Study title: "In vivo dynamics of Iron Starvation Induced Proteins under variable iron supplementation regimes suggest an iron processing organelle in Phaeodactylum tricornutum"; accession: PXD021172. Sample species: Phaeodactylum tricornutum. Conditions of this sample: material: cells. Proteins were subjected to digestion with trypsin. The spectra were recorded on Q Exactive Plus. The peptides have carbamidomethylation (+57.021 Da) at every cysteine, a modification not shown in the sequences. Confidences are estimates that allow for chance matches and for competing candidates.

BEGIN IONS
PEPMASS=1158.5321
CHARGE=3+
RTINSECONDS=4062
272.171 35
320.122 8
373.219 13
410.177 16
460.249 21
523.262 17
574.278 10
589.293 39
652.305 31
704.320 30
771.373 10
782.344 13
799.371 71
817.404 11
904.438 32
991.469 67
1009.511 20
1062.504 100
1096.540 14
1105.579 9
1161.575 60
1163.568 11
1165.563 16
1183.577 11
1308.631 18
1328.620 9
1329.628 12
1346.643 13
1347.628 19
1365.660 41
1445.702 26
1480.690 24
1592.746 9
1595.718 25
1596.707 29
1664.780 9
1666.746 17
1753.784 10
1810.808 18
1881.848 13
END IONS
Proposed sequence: NTGHLEFPLSSYVM(+15.99)AGSADN(+0.98)GFVASSIDESTPR 0.99
Modified residues: oxidation on M14 and deamidation on N20
Theoretical neutral mass: 3472.5729 Da
Explained intensity: 91%
Bonds covered: 27 of 32
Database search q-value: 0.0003
Protein match: Uncharacterized protein (PTTT1_LOCUS37578, A0A8J9SBM9)
Position in protein: 115-147
Taxon: Phaeodactylum tricornutum
Observed mass: 3472.574 Da
Order not fixed by the main ion series: N1-H4, P8-L9, P32-R33
Ions assigned: 272.171 = y2; 373.219 = y3; 460.249 = y4; 589.293 = y5; 704.320 = y6; 817.404 = y7; 904.438 = y8; 991.469 = y9; 1062.504 = y10; 1161.575 = y11; 1308.631 = y12; 1365.660 = y13; 1480.690 = y14; 1595.718 = y15; 1666.746 = y16; 1753.784 = y17; 1810.808 = y18; 1881.848 = y19; 410.177 = b4; 523.262 = b5; 652.305 = b6; 799.371 = b7; 1009.511 = b9; 1096.540 = b10; 1183.577 = b11; 1346.643 = b12; 1445.702 = b13; 1592.746 = b14; 782.344 = b7-NH3; 1165.563 = b11-H2O; 1328.620 = b12-H2O; 771.373 = a7; 320.122 = N(+0.98)GF internal; 1329.628 = b12-H2O M+1